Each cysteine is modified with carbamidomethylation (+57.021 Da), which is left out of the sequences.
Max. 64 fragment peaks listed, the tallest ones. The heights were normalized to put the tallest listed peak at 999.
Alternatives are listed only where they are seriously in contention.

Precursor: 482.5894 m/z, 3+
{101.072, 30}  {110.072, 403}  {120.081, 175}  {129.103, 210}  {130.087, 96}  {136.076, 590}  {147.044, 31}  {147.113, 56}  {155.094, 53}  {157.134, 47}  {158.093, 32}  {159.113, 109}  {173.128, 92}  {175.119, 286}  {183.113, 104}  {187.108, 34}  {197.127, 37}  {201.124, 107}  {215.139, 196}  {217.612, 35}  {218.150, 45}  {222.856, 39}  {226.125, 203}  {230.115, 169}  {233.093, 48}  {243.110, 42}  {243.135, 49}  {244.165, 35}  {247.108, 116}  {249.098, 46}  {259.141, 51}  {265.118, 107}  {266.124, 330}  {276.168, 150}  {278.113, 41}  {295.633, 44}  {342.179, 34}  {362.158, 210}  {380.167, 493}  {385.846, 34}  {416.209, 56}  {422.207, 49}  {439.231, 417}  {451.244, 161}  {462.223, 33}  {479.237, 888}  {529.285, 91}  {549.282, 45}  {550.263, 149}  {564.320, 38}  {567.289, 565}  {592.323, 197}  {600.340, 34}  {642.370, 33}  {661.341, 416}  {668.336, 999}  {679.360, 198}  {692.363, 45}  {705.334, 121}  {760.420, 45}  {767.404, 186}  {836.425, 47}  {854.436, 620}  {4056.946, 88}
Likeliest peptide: HQNVLSVTQYTR (near certain)
Mods: none
Formula: C62H100N20O20
Precursor mass error: +2.8 ppm
Bond coverage: 10 of 11
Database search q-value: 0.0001
What each peak is: 175.119 -> y1, 276.168 -> y2, 439.231 -> y3, 567.289 -> y4, 668.336 -> y5, 767.404 -> y6, 854.436 -> y7, 266.124 -> b2, 380.167 -> b3, 479.237 -> b4, 592.323 -> b5, 679.360 -> b6, 158.093 -> y1-NH3, 259.141 -> y2-NH3, 422.207 -> y3-NH3, 549.282 -> y4-H2O, 550.263 -> y4-NH3, 836.425 -> y7-H2O, 249.098 -> b2-NH3, 362.158 -> b3-H2O, 661.341 -> b6-H2O, 760.420 -> b7-H2O, 451.244 -> a4, 159.113 -> int. SV-CO, 173.128 -> int. LS-CO, 183.113 -> int. LS-H2O, 187.108 -> int. SV, 201.124 -> int. LS, 230.115 -> int. TQ, 243.110 -> int. QN, 247.108 -> int. YT-H2O, 265.118 -> int. YT, 342.179 -> int. QNV, 101.072 -> imm. Q, 110.072 -> imm. H, 136.076 -> imm. Y

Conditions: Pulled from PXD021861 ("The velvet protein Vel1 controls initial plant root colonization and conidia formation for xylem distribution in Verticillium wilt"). Origin (species): Verticillium dahliae JR2. Sample conditions: strain: JR2; material: mycelium; medium: potato dextrose medium; time: 72 h growth; extract: GFP-Trap affinity pull-down. Proteolytic enzyme: trypsin. The mass spectrometer was Q Exactive HF. The software merged each recognised isotope cluster into one peak at charge 1.